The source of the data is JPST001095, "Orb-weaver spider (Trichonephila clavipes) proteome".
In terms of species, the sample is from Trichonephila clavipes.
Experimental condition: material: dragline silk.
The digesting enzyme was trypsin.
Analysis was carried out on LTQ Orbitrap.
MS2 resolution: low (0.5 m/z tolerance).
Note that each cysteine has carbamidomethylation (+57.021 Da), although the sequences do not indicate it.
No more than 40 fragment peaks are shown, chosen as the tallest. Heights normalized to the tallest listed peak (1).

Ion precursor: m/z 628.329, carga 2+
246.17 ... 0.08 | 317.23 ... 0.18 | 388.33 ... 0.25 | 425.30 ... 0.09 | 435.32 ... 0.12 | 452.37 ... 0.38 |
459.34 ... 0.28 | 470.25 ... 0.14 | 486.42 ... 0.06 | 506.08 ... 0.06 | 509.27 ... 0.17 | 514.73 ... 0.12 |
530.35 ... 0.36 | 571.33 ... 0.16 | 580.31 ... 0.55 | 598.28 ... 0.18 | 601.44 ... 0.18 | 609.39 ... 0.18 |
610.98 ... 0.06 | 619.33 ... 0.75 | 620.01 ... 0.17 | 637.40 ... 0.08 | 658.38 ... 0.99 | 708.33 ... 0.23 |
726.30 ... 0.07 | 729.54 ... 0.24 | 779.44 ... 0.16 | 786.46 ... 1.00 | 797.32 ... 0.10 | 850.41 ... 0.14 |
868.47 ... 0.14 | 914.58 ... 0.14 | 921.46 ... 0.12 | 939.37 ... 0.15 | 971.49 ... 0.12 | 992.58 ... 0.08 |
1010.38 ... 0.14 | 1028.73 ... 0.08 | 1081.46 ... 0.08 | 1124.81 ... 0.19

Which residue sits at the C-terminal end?
R (arginine).

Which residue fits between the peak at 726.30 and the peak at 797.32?
Spacing 71.02 -> alanine (A), residue mass 71.04.

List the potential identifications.
- GGLGGQGAGAAAAAAR (high)

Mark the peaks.
246.17 (y2+), 317.23 (y3+), 388.33 (y4+), 452.37 (b6-H2O+), 459.34 (y5+), 470.25 (b6+), 486.42 (y12++), 509.27 (b7-H2O+), 514.73 (y13++), 530.35 (y6+), 571.33 (y14++), 580.31 (b8-H2O+), 598.28 (b8+), 601.44 (y7+), 619.33 (precursor-H2O++), 637.40 (b9-H2O+), 658.38 (y8+), 708.33 (b10-H2O+), 726.30 (b10+), 729.54 (y9+), 779.44 (b11-H2O+), 786.46 (y10+), 797.32 (b11+), 850.41 (b12-H2O+), 868.47 (b12+), 914.58 (y11+), 921.46 (b13-H2O+), 939.37 (b13+), 971.49 (y12+), 992.58 (b14-H2O+), 1028.73 (y13+), 1081.46 (b15+)

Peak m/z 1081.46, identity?
The ion b15+ accounts for m/z 1081.46: the first 15 residues (GGLGGQGAGAAAAAA), charge 1+.

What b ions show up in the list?
b6, b8, b10, b11, b12, b13 and b15.